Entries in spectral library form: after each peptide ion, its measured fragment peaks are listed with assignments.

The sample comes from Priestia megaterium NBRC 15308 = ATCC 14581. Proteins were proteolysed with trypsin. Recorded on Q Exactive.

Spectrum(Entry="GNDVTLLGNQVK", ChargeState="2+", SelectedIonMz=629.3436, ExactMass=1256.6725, masses=np.array([87.056, 88.040, 101.071, 115.050, 127.050, 128.107, 129.102, 130.086, 132.077, 138.091, 141.066, 144.076, 147.113, 152.070, 153.066, 154.061, 155.045, 169.097, 169.133, 171.113, 172.071, 182.129, 183.113, 187.108, 187.144, 189.098, 195.040, 197.128, 198.087, 199.181, 200.139, 201.123, 209.056, 210.124, 212.066, 213.050, 215.103, 215.138, 223.180, 224.067, 226.082, 226.118, 227.175, 228.133, 228.170, 230.077, 237.123, 240.134, 241.191, 242.077, 243.109, 246.181, 252.061, 266.114, 269.088, 270.071, 283.104, 287.098, 298.140, 300.130, 323.134, 337.150, 340.160, 341.145, 354.176, 355.160, 356.229, 357.212, 358.172, 369.136, 399.197, 400.182, 413.214, 424.182, 434.166, 442.193, 452.177, 466.193, 467.261, 470.190, 471.255, 478.229, 488.283, 495.256, 512.285, 519.256, 520.239, 528.278, 537.266, 545.304, 565.262, 592.311, 627.340, 641.366, 658.387, 726.410, 771.472, 772.463, 855.491, 872.520]), heights=np.array([433, 130, 1461, 425, 2127, 148, 1032, 1661, 163, 155, 286, 245, 2097, 219, 167, 431, 2378, 336, 232, 225, 7011, 236, 404, 2196, 1031, 266, 289, 296, 749, 322, 192, 406, 173, 298, 176, 195, 283, 622, 237, 409, 505, 407, 249, 204, 230, 831, 649, 219, 168, 610, 817, 1094, 2092, 1112, 2186, 3405, 643, 9999, 739, 2495, 2600, 666, 749, 3008, 565, 613, 831, 1200, 832, 774, 753, 468, 727, 623, 408, 350, 724, 652, 416, 265, 397, 508, 817, 448, 256, 170, 381, 536, 751, 5566, 387, 137, 138, 297, 3066, 124, 915, 269, 214, 1983]), label=["Imm-N", "Imm-D", "Imm-Q", "", "", "", "y1-H2O", "y1-NH3", "", "", "", "a2", "y1", "", "", "b2-H2O", "b2-NH3", "", "", "int. LG", "b2", "", "int. VT-H2O", "int. DV-CO", "int. TL-CO", "", "", "int. TL-H2O", "", "int. LL-CO", "int. QV-CO", "int. VT", "", "", "", "", "int. DV", "int. TL", "", "", "", "", "int. LL", "int. QV", "y2-H2O", "int. ND", "", "", "", "", "int. NQ", "y2", "", "", "b3-H2O", "b3-NH3", "", "b3", "", "int. GNQ", "", "", "", "", "", "", "y3-H2O", "y3-NH3", "", "", "int. GNQV", "", "int. LGNQ", "", "", "", "", "", "", "b5-NH3", "y4-NH3", "", "y4", "", "", "", "", "y5-NH3", "", "y5", "", "", "", "y6-NH3", "y6", "", "y7", "", "y8-NH3", "y8"])
P(correct): 99%